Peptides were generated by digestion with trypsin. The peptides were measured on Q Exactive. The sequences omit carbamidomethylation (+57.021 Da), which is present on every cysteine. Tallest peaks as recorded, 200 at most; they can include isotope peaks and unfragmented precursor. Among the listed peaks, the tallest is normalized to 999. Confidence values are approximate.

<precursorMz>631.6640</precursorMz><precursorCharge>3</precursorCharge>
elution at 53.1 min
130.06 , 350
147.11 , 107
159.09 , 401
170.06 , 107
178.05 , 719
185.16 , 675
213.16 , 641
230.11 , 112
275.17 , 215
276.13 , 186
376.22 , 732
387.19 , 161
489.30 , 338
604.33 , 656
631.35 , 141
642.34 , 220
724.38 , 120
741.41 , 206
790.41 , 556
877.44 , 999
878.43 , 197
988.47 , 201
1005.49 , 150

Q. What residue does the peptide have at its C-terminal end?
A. K = lysine.

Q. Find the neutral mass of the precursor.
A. 1891.970 Da, i.e. (m/z − 1.00728) × 3.

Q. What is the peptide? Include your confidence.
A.
- VLLNSDVFQSWDITQK, probability 0.99

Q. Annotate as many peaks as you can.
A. 147.11 y1; 275.17 y2; 376.22 y3; 489.30 y4; 604.33 y5; 790.41 y6; 877.44 y7; 1005.49 y8; 213.16 b2; 642.34 b6; 741.41 b7; 387.19 y6-NH3++; 988.47 y8-NH3; 724.38 b7-NH3; 185.16 a2; 276.13 int FQ; 159.09 immonium W

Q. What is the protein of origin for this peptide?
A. Dipeptide/oligopeptide ABC transporter periplasmic protein (RAM_41245, A0A9R0P5V1), residues 102 to 117.

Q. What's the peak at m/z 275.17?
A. At m/z 275.17 the ion is y2, which denotes the last 2 residues (QK), charge 1+.

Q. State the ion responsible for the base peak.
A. m/z 877.44, ion y7, the last 7 residues (SWDITQK), charge 1+.